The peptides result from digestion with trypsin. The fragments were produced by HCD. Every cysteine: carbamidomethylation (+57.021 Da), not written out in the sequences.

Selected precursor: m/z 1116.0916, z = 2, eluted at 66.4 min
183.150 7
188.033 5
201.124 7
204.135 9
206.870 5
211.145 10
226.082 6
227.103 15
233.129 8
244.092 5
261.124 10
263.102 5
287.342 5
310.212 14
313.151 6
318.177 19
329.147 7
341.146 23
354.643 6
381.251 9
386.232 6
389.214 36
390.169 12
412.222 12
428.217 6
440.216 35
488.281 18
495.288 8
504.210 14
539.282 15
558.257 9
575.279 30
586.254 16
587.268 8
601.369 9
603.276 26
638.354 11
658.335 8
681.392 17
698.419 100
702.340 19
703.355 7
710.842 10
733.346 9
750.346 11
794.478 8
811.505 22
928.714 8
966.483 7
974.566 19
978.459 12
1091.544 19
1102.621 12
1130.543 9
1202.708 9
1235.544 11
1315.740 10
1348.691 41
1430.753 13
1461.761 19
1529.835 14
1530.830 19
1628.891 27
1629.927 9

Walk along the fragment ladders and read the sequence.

The precursor appears at m/z 1116.0916 with charge 2+; its neutral mass is 2230.169 Da.

y ions in order from the C-terminus, measured from water plus a proton (19.018):
y2 204.135: +185.117 = a gap (could be G + K, in either order)
y3 318.177: +114.042 = N
y4 389.214: +71.037 = A
y5 488.281: +99.067 = V
y6 601.369: +113.088 = L/I
y7 698.419: +97.050 = P
y8 811.505: +113.086 = L/I
y9 974.566: +163.061 = Y
y10 1102.621: +128.055 = Q
y12 1315.740: +213.119 = a gap (could be G + R, or N + V, in either order)
y13 1430.753: +115.013 = D
y14 1529.835: +99.082 = V
y15 1628.891: +99.056 = V
Beyond the last y ion, up to the whole peptide (MH+): 602.28 = an unresolved gap

In the b series, reading runs from the N-terminus and begins at a proton (1.007):
b2 261.124: +260.117 = a gap (could be L/I + M(+15.99), or P + Y, in either order)
b3 390.169: +129.045 = E
b4 504.210: +114.041 = N
b5 603.276: +99.066 = V
b6 702.340: +99.064 = V

These steps get as far as <gap 260.117>ENVVVD<gap 213.119>QYLPLVAN<gap 185.117>, leaving the gaps open. L stands for leucine or isoleucine, which have the same mass.

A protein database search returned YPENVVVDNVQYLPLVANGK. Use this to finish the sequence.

260.117 = YP (calculated 260.116)
213.119 = NV (calculated 213.111)
185.117 = GK (calculated 185.116)
The peptide's calculated mass is 2230.163 Da.

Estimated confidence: almost certain
Ion assignments: internal LP-CO at 183.150, y2 at 204.135, internal LP at 211.145, internal EN-H2O at 226.082, internal PE at 227.103, a2 at 233.129, internal EN at 244.092, b2 at 261.124, internal PLV at 310.212, y3 at 318.177, internal VDN at 329.147, internal PEN at 341.146, internal PLVA at 381.251, y4 at 389.214, b3 at 390.169, internal VVDN at 428.217, internal PENV at 440.216, y5 at 488.281, b4 at 504.210, internal PENVV at 539.282, a5 at 575.279, b5-NH3 at 586.254, y6 at 601.369, b5 at 603.276, internal PENVVV at 638.354, y7-NH3 at 681.392, y7 at 698.419, b6 at 702.340, y8-NH3 at 794.478, y8 at 811.505, y9 at 974.566, y10 at 1102.621, y12 at 1315.740, y13 at 1430.753, y14 at 1529.835, y14 iso1 at 1530.830, y15 at 1628.891